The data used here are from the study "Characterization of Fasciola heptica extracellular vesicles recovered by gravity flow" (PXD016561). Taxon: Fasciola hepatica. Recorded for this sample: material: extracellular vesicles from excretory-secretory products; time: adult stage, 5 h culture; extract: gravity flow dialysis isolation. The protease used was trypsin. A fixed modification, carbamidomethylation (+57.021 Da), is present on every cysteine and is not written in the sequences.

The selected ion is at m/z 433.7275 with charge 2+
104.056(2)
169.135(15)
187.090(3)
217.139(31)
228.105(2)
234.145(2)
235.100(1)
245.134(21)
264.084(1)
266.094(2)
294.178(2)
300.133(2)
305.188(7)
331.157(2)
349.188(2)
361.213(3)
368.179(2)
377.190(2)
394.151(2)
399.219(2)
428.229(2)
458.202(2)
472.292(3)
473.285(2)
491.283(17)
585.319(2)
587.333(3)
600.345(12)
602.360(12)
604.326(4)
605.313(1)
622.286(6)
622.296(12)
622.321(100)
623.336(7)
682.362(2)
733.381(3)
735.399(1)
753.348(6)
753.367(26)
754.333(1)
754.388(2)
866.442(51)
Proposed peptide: LMMSVASK, probability 95%
Chemical formula: C36H67N9O11S2
Error: +0.3 ppm
Explained intensity: 52%
Backbone bonds with an ion: 4 of 7
Protein: Calpain-B (D915_000674, A0A4E0RJT9)
Observed mass: 865.440 Da
Residues whose order the peaks leave open: S4-A6, S7-K8
What each peak is: 217.139 (a2); 234.145 (y2); 245.134 (b2); 368.179 (y7-H2O 2+); 377.190 (y7 2+); 491.283 (y5); 622.321 (y6); 753.367 (y7)